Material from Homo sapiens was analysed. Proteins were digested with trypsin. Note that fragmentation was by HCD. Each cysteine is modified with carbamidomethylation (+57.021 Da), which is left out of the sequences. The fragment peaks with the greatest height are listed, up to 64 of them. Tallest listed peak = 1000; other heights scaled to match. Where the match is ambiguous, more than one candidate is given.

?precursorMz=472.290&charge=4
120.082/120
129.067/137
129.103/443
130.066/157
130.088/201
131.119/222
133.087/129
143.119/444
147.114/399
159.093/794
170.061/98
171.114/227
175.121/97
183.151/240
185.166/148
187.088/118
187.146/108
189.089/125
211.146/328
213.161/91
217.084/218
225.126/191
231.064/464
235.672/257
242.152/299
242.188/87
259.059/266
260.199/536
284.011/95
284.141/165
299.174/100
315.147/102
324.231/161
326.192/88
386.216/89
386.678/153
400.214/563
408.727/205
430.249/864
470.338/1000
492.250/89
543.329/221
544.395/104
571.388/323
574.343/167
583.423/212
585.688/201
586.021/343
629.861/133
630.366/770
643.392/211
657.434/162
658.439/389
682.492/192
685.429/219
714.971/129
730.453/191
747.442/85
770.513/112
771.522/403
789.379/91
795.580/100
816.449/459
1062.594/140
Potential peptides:
  LQSEVDKYKIVIPILK (prob. 90%)
Modifications: none
Elemental formula: C89H152N20O24
Monoisotopic mass: 1885.1288 Da
Share of listed intensity explained: 27%
Cleavages seen: 9 of 15
Protein: Cytoplasmic dynein 2 heavy chain 1 (DYNC2H1, Q8NCM8)
Protein positions: 1183-1198
Observed mass: 1885.131 Da
Residues the ladder does not order: L1-Q2, S3-E4, V5-K9
Peak labels: 129.103: y1-H2O+, 130.088: y1-NH3+, 147.114: y1+, 187.146: y3++, 225.126: b2-NH3+, 235.672: y4++, 242.152: b2+, 242.188: y2-H2O+, 260.199: y2+, 324.231: internal IPI, 470.338: y4+, 583.423: y5+, 682.492: y6+, 714.971: y12++, 795.580: y7+